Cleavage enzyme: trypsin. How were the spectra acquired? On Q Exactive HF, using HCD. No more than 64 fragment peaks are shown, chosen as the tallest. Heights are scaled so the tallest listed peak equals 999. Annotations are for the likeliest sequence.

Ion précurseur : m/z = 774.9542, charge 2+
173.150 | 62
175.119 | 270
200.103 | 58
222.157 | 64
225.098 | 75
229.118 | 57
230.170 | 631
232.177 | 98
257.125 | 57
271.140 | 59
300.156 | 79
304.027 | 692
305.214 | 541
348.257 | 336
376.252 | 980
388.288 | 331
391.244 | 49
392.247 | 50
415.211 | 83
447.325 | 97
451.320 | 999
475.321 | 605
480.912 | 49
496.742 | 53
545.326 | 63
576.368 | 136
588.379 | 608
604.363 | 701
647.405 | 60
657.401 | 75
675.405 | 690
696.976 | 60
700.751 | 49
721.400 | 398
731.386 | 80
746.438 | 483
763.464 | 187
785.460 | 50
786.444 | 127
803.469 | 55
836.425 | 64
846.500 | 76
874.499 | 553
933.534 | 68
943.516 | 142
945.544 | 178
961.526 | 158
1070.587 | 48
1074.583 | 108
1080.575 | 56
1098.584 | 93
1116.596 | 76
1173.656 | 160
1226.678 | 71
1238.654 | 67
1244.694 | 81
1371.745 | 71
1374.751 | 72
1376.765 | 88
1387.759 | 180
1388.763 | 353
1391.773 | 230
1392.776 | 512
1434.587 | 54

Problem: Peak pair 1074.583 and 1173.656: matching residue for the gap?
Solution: Observed difference: 99.073. Matching residue: valine (V). Residue mass: 99.068.

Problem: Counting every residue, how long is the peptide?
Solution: 9 residues long.

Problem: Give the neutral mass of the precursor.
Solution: (m/z − 1.00728) × 2 = 1547.894 Da.

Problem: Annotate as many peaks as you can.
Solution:
- 451.320: y1 +K(tmtpro)
- 588.379: y2 +H
- 803.469: y4 +QS
- 945.544: y6 +AA
- 1074.583: y7 +E
- 1173.656: y8 +V
- 376.252: b1 +(tmtpro)-A
- 475.321: b2 +V
- 604.363: b3 +E
- 675.405: b4 +A
- 746.438: b5 +A
- 874.499: b6 +Q
- 961.526: b7 +S
- 1098.584: b8 +H
- 657.401: y3-H2O
- 785.460: y4-H2O
- 786.444: y4-NH3
- 943.516: b7-H2O
- 1080.575: b8-H2O
- 348.257: a1
- 447.325: a2
- 576.368: a3
- 647.405: a4
- 846.500: a6
- 933.534: a7
- 1070.587: a8
- 200.103: int(AQ)
- 225.098: int(SH)
- 229.118: int(VE)
- 271.140: int(AAQ)
- 300.156: int(VEA)
- 305.214: whole tag

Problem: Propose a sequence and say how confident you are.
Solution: (tmtpro)-AVEAAQSHK(tmtpro) - near certain

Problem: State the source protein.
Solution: alanine transaminase (Gpt2, Q7TP13), residues 576 to 584 (not unique: other genes encoding it, 1).

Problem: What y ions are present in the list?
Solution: y1, y2, y4, y6, y7 and y8.

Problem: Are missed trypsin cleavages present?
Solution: No, none.

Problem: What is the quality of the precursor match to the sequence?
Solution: Calculation gives m/z 774.9531, hence an error of +1.4 ppm.